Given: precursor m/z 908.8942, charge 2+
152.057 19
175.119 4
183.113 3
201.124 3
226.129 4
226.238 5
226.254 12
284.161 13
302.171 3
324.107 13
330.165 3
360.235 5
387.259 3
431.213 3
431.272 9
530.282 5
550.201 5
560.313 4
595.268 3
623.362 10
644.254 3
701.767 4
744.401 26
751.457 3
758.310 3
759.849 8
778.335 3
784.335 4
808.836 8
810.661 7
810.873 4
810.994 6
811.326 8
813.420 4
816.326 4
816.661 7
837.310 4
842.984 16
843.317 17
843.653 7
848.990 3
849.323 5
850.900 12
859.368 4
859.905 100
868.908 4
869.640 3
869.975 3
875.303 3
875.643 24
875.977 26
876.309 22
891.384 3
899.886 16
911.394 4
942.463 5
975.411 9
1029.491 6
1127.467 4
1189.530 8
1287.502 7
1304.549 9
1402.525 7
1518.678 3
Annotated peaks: 360.235 y3, 431.272 y4, 560.313 y5, 744.401 y7, 911.394 y8, 1127.467 y10, 1287.502 y11, 644.254 y11 2+, 1402.525 y12, 701.767 y12 2+, 758.310 y13 2+, 808.836 y14 2+, 201.124 b2, 302.171 b3, 530.282 b5, 813.420 y8-H3PO4, 942.463 y9-H3PO4, 1029.491 y10-H3PO4, 1189.530 y11-H3PO4, 595.268 y11-H3PO4 2+, 1304.549 y12-H3PO4, 1518.678 y14-H3PO4, 759.849 y14-H3PO4 2+, 183.113 b2-H2O, 284.161 b3-H2O, 975.411 b9-H3PO4, 859.905 parent-H3PO4 2+, 899.886 parent-H2O 2+, 330.165 internal TLD, 431.213 internal TTLD
Top hit: VTTLDC[+57.0215]SES[+79.9663]PSEAGRK [99%]
Modifications: carbamidomethylation on C6 and phosphorylation on S9; Mass error: +1.6 ppm; Matched intensity: 51%; Bond coverage: 10 of 15; Observed mass: 1815.774 Da

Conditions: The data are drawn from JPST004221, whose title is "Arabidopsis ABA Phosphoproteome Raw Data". The sample was prepared from Arabidopsis thaliana. Phosphopeptides enriched by HAMMOC (hydroxy acid-modified metal oxide chromatography); label-free quantification by data-dependent acquisition on a Q Exactive. Conditions of this sample: strain: Col-0; genotype: wild type; material: root; treatment: abscisic acid (ABA); dose: 50 µM; time: 0 min; extract: phosphopeptide enrichment (HAMMOC). Proteolysis was carried out with trypsin. The instrument was Q Exactive, and the fragmentation method was HCD.